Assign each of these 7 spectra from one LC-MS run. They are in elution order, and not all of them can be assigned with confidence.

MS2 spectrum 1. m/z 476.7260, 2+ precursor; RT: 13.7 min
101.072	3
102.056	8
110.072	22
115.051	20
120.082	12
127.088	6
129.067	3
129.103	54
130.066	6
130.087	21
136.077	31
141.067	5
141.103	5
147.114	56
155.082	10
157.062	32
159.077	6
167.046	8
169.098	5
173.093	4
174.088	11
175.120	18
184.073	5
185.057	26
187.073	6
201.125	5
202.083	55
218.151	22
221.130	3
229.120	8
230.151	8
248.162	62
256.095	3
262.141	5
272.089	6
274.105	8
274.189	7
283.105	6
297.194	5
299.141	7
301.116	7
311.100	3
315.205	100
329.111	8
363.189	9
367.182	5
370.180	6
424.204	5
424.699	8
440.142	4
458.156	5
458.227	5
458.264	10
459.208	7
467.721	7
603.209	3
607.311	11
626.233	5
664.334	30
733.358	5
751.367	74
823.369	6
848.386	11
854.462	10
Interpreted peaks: 147.11 -> y1 | 218.15 -> y2 | 315.21 -> y3 | 607.31 -> y5 | 664.33 -> y6 | 751.37 -> y7 | 202.08 -> b2 | 129.10 -> y1-18 | 130.09 -> y1-17 | 201.13 -> y2-17 | 297.19 -> y3-18 | 733.36 -> y7-18 | 367.18 -> y7-18^2+ | 848.39 -> y8-17 | 424.20 -> y8-18^2+ | 424.70 -> y8-17^2+ | 184.07 -> b2-18 | 185.06 -> b2-17 | 272.09 -> b3-17 | 329.11 -> b4-17 | 458.16 -> b5-17 | 174.09 -> a2 | 467.72 -> p-18^2+ | 141.10 -> int(PA-28) | 159.08 -> int(GQ(deam)-28) | 169.10 -> int(PA) | 187.07 -> int(GQ(deam)) | 256.10 -> int(SGQ(deam)-18) | 274.11 -> int(SGQ(deam)) | 136.08 -> immonium Y
Likeliest peptide: SNSGQ(deam)YPAK (prob. 99%)
Error: +8.0 ppm
Intensity explained: 64%
Backbone bonds with an ion: 6 of 8
Protein: Ly6/PLAUR domain-containing protein 3 (LYPD3, O95274)
Residues whose order the peaks leave open: S1-N2, Q5-Y6

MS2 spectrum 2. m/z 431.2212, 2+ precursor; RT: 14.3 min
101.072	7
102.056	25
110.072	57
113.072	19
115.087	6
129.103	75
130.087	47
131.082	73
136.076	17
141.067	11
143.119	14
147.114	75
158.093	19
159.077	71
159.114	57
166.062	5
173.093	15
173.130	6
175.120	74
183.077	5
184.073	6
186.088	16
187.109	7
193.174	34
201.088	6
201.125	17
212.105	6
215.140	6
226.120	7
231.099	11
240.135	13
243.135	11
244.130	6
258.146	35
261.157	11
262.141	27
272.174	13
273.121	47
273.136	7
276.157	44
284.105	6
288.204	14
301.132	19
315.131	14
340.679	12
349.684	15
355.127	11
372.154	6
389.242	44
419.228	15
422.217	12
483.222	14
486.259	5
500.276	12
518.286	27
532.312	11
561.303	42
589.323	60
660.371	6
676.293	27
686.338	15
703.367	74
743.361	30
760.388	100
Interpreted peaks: 147.11 -> y1 | 276.16 -> y2 | 389.24 -> y3 | 518.29 -> y4 | 589.32 -> y5 | 703.37 -> y6 | 760.39 -> y7 | 159.08 -> b2 | 273.12 -> b3 | 129.10 -> y1-18 | 130.09 -> y1-17 | 258.15 -> y2-18 | 500.28 -> y4-18 | 686.34 -> y6-17 | 743.36 -> y7-17 | 141.07 -> b2-18 | 131.08 -> a2 | 422.22 -> p-18^2+ | 158.09 -> int(NA-28) | 173.09 -> int(AE-28) | 183.08 -> int(AE-18) | 186.09 -> int(NA) | 201.09 -> int(AE) | 215.14 -> int(EI-28) | 243.14 -> int(EI) | 315.13 -> int(NAE) | 372.15 -> int(GNAE) | 102.06 -> immonium E
Likeliest peptide: TGNAEIQ(deam)K (prob. 99%)
Error: +4.5 ppm
Intensity explained: 61%
Backbone bonds with an ion: 7 of 7
Protein: Plakophilin-1 (PKP1, Q13835)
Residues whose order the peaks leave open: none

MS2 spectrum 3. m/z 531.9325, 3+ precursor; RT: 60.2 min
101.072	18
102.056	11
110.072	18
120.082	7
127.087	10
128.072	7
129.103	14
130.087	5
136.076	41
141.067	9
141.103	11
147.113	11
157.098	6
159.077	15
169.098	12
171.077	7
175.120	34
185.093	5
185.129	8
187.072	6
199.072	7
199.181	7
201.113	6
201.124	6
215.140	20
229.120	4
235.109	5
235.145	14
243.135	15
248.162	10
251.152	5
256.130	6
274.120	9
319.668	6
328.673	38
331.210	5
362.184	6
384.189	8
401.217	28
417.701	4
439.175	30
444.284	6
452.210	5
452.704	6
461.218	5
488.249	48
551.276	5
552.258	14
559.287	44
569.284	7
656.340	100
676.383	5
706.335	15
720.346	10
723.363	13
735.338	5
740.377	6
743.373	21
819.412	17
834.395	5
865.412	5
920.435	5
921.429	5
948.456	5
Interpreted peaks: 175.12 -> y1 | 401.22 -> y3 | 201.11 -> y3^2+ | 488.25 -> y4 | 559.29 -> y5 | 656.34 -> y6 | 328.67 -> y6^2+ | 743.37 -> y7 | 723.36 -> b5 | 362.18 -> b5^2+ | 384.19 -> y3-17 | 319.67 -> y6-18^2+ | 706.34 -> b5-17 | 834.40 -> b6-17 | 417.70 -> b6-17^2+ | 920.44 -> b7-18 | 921.43 -> b7-17 | 461.22 -> b7-17^2+ | 141.07 -> int(AS-18) | 141.10 -> int(PA-28) | 157.10 -> int(SP-28) | 159.08 -> int(AS) | 169.10 -> int(PA) | 185.09 -> int(SP) | 251.15 -> int(HL) | 256.13 -> int(SPA) | 101.07 -> immonium Q | 102.06 -> immonium E | 110.07 -> immonium H
Likeliest peptide: (carb)-DWHLKQSPASPER (prob. 55%); or DWHLK(carb)QSPASPER (prob. 45%)
The site of the modification is ambiguous.
Protein: Keratin, type I cytoskeletal 13 (KRT13, P13646)

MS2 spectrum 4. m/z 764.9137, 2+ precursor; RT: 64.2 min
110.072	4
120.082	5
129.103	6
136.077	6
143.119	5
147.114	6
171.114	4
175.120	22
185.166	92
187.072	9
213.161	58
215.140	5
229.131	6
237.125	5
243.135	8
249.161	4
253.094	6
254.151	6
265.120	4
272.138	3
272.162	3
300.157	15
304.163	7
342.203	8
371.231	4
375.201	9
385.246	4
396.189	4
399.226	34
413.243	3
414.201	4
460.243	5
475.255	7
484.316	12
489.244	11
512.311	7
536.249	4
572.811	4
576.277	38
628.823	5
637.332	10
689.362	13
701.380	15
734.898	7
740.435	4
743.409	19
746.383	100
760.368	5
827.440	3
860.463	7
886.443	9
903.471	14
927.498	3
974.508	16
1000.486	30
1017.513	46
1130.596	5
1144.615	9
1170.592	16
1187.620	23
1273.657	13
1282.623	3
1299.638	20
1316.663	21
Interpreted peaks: 175.12 -> y1 | 304.16 -> y2 | 375.20 -> y3 | 489.24 -> y4 | 576.28 -> y5 | 689.36 -> y6 | 746.38 -> y7 | 903.47 -> y8 | 1017.51 -> y9 | 1130.60 -> y10 | 1187.62 -> y11 | 1316.66 -> y12 | 213.16 -> b2 | 342.20 -> b3 | 399.23 -> b4 | 512.31 -> b5 | 886.44 -> y8-17 | 1000.49 -> y9-17 | 1170.59 -> y11-17 | 1299.64 -> y12-17 | 185.17 -> a2 | 371.23 -> a4 | 484.32 -> a5 | 143.12 -> int(GI-28) | 171.11 -> int(GI) | 187.07 -> int(EG) | 215.14 -> int(IE-28) | 243.14 -> int(IE) | 272.14 -> int(NR(cit)) | 300.16 -> int(IEG) | 413.24 -> int(IEGI) | 414.20 -> int(EGIN)
Likeliest peptide: VIEGINR(cit)GLSNAER (prob. 99%)
Error: +8.1 ppm
Intensity explained: 76%
Backbone bonds with an ion: 12 of 13
Protein: Suprabasin (SBSN, Q6UWP8)
Residues whose order the peaks leave open: V1-I2

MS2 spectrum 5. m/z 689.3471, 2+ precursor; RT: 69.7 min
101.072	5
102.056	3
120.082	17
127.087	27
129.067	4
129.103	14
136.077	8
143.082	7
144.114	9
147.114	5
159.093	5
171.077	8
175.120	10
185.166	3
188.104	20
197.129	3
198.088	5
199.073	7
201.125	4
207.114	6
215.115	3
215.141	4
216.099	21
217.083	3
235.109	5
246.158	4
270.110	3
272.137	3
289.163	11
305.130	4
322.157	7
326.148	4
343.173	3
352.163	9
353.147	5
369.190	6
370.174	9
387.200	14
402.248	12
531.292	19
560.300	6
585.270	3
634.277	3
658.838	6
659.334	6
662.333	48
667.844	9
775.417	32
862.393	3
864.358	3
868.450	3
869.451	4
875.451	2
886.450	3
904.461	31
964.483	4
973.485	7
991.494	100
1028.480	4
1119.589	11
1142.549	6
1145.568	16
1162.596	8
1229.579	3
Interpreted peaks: 175.12 -> y1 | 289.16 -> y2 | 402.25 -> y3 | 531.29 -> y4 | 662.33 -> y5 | 775.42 -> y6 | 904.46 -> y7 | 991.49 -> y8 | 1162.60 -> y9 | 216.10 -> b2 | 387.20 -> b3 | 272.14 -> y2-17 | 886.45 -> y7-18 | 973.49 -> y8-18 | 1145.57 -> y9-17 | 198.09 -> b2-18 | 199.07 -> b2-17 | 369.19 -> b3-18 | 370.17 -> b3-17 | 585.27 -> b5-18 | 188.10 -> a2 | 217.08 -> int(SE) | 102.06 -> immonium E
Likeliest peptide: NTK(carb)SEIMELNR (prob. 60%); or (carb)-NTKSEIMELNR (prob. 40%)
The site of the modification is ambiguous.
Protein: Keratin, type II cytoskeletal 2 oral (KRT76, Q01546)

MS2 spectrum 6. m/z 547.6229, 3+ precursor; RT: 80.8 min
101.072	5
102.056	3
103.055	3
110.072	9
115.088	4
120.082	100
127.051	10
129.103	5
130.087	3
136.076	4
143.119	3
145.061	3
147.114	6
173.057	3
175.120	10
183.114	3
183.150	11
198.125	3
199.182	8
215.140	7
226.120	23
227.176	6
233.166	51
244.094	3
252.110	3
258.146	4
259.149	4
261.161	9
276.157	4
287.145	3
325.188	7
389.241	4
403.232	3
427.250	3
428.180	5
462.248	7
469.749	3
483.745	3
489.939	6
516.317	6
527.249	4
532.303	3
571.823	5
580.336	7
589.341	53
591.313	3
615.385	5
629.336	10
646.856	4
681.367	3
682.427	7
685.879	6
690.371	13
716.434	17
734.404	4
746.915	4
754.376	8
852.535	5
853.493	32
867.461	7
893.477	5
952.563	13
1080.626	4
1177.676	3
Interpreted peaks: 175.12 -> y1 | 403.23 -> y3 | 516.32 -> y4 | 615.39 -> y5 | 716.43 -> y6 | 853.49 -> y7 | 427.25 -> y7^2+ | 952.56 -> y8 | 1080.63 -> y9 | 1177.68 -> y10 | 589.34 -> y10^2+ | 646.86 -> y11^2+ | 690.37 -> y12^2+ | 746.92 -> y13^2+ | 261.16 -> b2 | 532.30 -> y9-17^2+ | 580.34 -> y10-18^2+ | 681.37 -> y12-18^2+ | 233.17 -> a2 | 198.13 -> int(PQ-28) | 226.12 -> int(PQ) | 325.19 -> int(PQV) | 428.18 -> int(SDPQ) | 462.25 -> int(PQVH) | 101.07 -> immonium Q | 102.06 -> immonium E | 110.07 -> immonium H | 120.08 -> immonium F
Likeliest peptide: FLSDPQVHTVLVER with an M+1 precursor (prob. 90%)
Intensity explained: 69%
Backbone bonds with an ion: 12 of 13
Protein: Cytoplasmic dynein 1 heavy chain 1 (DYNC1H1, Q14204)
Residues whose order the peaks leave open: V12-E13

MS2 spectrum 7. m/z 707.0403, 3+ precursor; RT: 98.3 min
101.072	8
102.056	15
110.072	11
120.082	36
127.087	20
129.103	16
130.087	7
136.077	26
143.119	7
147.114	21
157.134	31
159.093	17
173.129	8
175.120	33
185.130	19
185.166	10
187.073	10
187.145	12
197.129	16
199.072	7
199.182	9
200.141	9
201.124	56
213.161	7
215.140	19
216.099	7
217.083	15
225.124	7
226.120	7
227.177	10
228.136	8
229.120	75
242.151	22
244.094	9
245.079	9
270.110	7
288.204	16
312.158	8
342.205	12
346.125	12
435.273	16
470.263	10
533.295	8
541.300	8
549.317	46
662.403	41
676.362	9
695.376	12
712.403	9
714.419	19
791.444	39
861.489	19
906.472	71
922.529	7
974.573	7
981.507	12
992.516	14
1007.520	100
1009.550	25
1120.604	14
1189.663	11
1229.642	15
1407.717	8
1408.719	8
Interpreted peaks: 175.12 -> y1 | 288.20 -> y2 | 435.27 -> y3 | 549.32 -> y4 | 662.40 -> y5 | 791.44 -> y6 | 906.47 -> y7 | 1007.52 -> y8 | 1120.60 -> y9 | 1407.72 -> y12 | 229.12 -> b2 | 342.21 -> b3 | 470.26 -> b4 | 541.30 -> b5 | 712.40 -> b6 | 695.38 -> b6-17 | 981.51 -> b9-18 | 201.12 -> a2 | 187.07 -> int(AD) | 187.15 -> int(TL-28) | 197.13 -> int(TL-18) | 199.07 -> int(DT-18) | 200.14 -> int(IN-28) | 215.14 -> int(TL) | 217.08 -> int(DT) | 228.14 -> int(IN) | 242.15 -> int(LQ) | 245.08 -> int(DE) | 346.13 -> int(TDE) | 101.07 -> immonium Q | 102.06 -> immonium E | 120.08 -> immonium F | 1408.72 -> y12 iso1
Likeliest peptide: VELQAK(carb)ADTLTDEINFLR (prob. 99%)
Error: +1.6 ppm
Intensity explained: 66%
Backbone bonds with an ion: 14 of 17
Residues whose order the peaks leave open: V1-E2, A7-T9

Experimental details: This sample is of Homo sapiens origin. The sample: material: saliva; clinical group: healthy. Digestion enzyme: trypsin. The peptide ions were fragmented by HCD.